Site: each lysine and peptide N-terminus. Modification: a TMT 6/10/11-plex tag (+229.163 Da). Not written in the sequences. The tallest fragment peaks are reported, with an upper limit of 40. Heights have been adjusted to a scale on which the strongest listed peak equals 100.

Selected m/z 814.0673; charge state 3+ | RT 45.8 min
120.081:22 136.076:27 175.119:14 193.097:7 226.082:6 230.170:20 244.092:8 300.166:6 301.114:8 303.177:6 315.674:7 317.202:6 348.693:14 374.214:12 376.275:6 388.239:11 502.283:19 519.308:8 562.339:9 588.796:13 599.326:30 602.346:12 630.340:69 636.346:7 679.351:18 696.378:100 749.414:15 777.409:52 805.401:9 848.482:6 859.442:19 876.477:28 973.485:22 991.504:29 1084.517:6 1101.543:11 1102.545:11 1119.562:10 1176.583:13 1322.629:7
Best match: SANQFVDQGYQNYPPQAQR 99%
Formula: C104[13C]4H159N30[15N]O34 | Precursor mass error: +1.2 ppm | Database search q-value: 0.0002 | Measured neutral mass: 2439.180 Da
Fragment assignments: 120.081: immonium F; 136.076: immonium Y; 175.119: y1; 230.170: whole tag; 244.092: internal DQ; 300.166: y5^2; 301.114: internal DQG; 303.177: y2; 317.202: b1; 348.693: y6^2; 374.214: y3; 388.239: b2; 502.283: b3; 599.326: y5; 602.346: a4; 630.340: b4; 679.351: y6-NH3; 696.378: y6; 749.414: a5; 777.409: b5; 848.482: a6; 859.442: y7; 876.477: b6; 973.485: y8; 991.504: b7; 1084.517: y9-NH3; 1101.543: y9; 1102.545: b8-NH3; 1119.562: b8; 1176.583: b9; 1322.629: b10-NH3

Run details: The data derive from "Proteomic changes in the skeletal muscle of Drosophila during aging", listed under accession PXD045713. Taxon: Drosophila melanogaster. Experimental condition: run type: fraction series; strain: w1118; material: thorax (skeletal muscle), male; mixed conditions: age 1 week and 8 weeks; fraction: 12. enzyme=trypsin. How were the spectra acquired? On Orbitrap Fusion, using HCD.